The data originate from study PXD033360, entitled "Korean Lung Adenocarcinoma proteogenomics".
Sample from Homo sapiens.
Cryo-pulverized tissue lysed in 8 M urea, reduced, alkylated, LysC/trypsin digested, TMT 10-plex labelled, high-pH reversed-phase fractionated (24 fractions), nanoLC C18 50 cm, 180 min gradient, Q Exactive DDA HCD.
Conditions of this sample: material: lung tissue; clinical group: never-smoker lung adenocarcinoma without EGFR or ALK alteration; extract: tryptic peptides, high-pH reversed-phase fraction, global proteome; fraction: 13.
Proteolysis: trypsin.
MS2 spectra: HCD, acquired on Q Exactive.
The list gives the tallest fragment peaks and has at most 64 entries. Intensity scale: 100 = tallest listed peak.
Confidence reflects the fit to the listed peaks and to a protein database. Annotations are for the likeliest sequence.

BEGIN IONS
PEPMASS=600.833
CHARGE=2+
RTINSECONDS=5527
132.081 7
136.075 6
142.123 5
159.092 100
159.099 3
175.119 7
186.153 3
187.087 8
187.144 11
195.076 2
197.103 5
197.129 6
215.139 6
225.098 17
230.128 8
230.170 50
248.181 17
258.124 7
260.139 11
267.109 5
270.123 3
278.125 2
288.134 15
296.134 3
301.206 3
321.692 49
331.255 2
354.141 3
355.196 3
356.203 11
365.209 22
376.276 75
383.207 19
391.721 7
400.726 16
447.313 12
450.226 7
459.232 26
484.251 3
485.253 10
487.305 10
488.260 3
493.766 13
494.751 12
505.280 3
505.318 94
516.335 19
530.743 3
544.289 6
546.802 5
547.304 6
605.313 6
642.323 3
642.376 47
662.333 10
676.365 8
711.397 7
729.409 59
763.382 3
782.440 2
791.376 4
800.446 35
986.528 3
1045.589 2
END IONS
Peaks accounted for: 376.276 (y1 +K(tmt)) | 505.318 (y2 +E) | 642.376 (y3 +H) | 729.409 (y4 +S) | 365.209 (y4(2+)) | 800.446 (y5 +A) | 400.726 (y5(2+)) | 986.528 (y6 +W) | 493.766 (y6(2+)) | 544.289 (y7(2+) +T) | 215.139 (b2 +LT) | 487.305 (y2-H2O) | 711.397 (y4-H2O) | 356.203 (y4-H2O(2+)) | 782.440 (y5-H2O) | 391.721 (y5-H2O(2+)) | 485.253 (y6-NH3(2+)) | 197.129 (b2-H2O) | 383.207 (b3-H2O) | 187.144 (a2) | 197.103 (int. SH-CO) | 225.098 (int. SH) | 230.128 (int. WA-CO) | 258.124 (int. WA) | 260.139 (int. TW-CO) | 267.109 (int. HE) | 270.123 (int. TW-H2O) | 278.125 (int. ASH-H2O) | 288.134 (int. TW) | 296.134 (int. ASH) | 354.141 (int. SHE) | 159.092 (imm. W) | 230.170 (whole tag)
Interpretation: LTWASHEK(tmt) [99%]
Formula: C52[13C]4H86N13[15N]O15 | Monoisotopic mass: 1199.6502 Da | Intensity explained: 74% | Taxon: Homo sapiens | Measured neutral mass: 1199.651 Da